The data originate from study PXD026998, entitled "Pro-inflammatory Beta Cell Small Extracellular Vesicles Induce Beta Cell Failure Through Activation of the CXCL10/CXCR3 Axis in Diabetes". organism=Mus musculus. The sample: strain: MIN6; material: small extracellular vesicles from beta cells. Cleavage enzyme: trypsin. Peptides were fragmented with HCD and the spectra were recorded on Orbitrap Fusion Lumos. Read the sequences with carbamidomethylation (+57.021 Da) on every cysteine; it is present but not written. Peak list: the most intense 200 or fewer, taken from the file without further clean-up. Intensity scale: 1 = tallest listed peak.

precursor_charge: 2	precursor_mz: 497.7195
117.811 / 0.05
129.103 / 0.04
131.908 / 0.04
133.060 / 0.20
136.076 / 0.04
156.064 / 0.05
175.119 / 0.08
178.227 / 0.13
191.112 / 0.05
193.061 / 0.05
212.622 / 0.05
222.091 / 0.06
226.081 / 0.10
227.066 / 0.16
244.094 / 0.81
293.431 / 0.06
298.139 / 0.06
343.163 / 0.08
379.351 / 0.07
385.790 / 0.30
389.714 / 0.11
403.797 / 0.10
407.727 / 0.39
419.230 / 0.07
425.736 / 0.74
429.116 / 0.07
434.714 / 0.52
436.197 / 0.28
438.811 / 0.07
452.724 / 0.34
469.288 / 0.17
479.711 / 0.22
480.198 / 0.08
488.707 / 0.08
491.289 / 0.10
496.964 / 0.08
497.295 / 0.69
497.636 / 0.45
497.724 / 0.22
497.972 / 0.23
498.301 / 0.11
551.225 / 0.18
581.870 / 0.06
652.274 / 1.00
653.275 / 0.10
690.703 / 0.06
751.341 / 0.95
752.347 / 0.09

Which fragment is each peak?
175.119 is y1 | 226.081 is b2-H2O | 227.066 is b2-NH3 | 244.094 is b2 | 343.163 is b3 | 436.197 is y3 | 488.707 is p-H2O²⁺ | 551.225 is y4 | 652.274 is y5 | 653.275 is y5 iso1 | 751.341 is y6 | 752.347 is y6 iso1

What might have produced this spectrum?
DQVTDTCR
Est. probability: 99%
Close rivals: none in contention

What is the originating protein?
Carbohydrate sulfotransferase 11 (Chst11, Q9JME2), residues 83 to 90.

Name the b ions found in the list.
b2 and b3.

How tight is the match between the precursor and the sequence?
The deviation from the calculated m/z of 497.7166 is +5.9 ppm.

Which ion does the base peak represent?
m/z 652.274 is due to y5, that is, the last 5 residues (TDTCR), charge 1+.